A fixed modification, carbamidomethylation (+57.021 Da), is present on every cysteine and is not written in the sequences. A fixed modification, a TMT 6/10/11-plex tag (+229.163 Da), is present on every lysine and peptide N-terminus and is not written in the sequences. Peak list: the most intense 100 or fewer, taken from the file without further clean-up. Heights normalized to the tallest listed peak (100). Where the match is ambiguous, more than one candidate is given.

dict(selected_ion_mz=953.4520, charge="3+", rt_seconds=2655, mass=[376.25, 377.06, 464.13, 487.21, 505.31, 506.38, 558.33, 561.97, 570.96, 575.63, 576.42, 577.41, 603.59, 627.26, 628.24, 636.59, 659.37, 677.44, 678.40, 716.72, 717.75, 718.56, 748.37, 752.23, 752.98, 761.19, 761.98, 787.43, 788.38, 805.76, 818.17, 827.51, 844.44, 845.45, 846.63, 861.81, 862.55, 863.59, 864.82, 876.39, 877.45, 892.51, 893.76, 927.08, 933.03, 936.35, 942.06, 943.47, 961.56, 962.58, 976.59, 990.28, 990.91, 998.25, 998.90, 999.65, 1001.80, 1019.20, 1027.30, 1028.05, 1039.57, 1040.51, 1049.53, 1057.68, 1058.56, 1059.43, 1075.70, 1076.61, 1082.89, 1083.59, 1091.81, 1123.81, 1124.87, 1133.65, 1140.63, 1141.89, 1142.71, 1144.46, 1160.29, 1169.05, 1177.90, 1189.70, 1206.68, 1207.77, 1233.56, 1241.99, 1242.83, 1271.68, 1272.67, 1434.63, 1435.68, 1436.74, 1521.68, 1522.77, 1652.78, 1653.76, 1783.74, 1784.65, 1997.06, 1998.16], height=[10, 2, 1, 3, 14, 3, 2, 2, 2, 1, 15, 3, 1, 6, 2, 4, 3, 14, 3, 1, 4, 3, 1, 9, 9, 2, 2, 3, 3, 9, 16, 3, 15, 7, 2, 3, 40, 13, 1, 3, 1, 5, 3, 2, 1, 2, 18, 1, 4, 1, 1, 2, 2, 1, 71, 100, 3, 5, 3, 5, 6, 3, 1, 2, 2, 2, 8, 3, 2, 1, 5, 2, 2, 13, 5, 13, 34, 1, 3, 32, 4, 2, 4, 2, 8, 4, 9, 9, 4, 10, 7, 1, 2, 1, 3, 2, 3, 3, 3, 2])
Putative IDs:
  QICNMYTMYSMMNVGQTAEK - 99%
Modifications: only the fixed ones; Elemental formula: C115[13C]8H198N28[15N]2O37S5; Calculated mass: 2857.3347 Da; Bonds covered: 15 of 19; Protein match: Nucleus accumbens-associated protein 1 (NACC1, Q96RE7); Residues: 299-318; Organism: Homo sapiens; Observed mass: 2857.334 Da; Residues the ladder does not order: Q1-M5
Identified fragments: y1 = 376.25, y1 M+1 = 377.06, y2 = 505.31, y2 M+1 = 506.38, y3 = 576.42, y3 M+1 = 577.41, y4-H2O = 659.37, y4 = 677.44, y4 M+1 = 678.40, b10-H2O^2+ = 752.23, y5-H2O = 787.43, y5 = 805.76, b11-H2O^2+ = 818.17, y6-H2O = 844.44, y6 = 862.55, y6 M+1 = 863.59, b5 = 876.39, b5 M+1 = 877.45, b12^2+ = 892.51, y7 = 961.56, y7 M+1 = 962.58, b14^2+ = 998.90, b6 = 1039.57, b6 M+1 = 1040.51, y8 = 1075.70, y8 M+1 = 1076.61, b16^2+ = 1091.81, b7 = 1140.63, b17^2+ = 1141.89, y9 = 1206.68, y9 M+1 = 1207.77, b8 = 1271.68, b8 M+1 = 1272.67, b9 = 1434.63, b9 M+1 = 1435.68, b10 = 1521.68, b10 M+1 = 1522.77, b11 = 1652.78, b11 M+1 = 1653.76, b12 = 1783.74, b12 M+1 = 1784.65, b14 = 1997.06, b14 M+1 = 1998.16

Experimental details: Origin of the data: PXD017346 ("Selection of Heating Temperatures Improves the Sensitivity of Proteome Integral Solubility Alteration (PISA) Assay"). The origin of the sample is Homo sapiens. Recorded for this sample: material: cell line lysate. The peptides result from digestion with trypsin. MS/MS on Orbitrap Fusion, fragmentation by CID. MS2 resolution: low (0.5 m/z tolerance).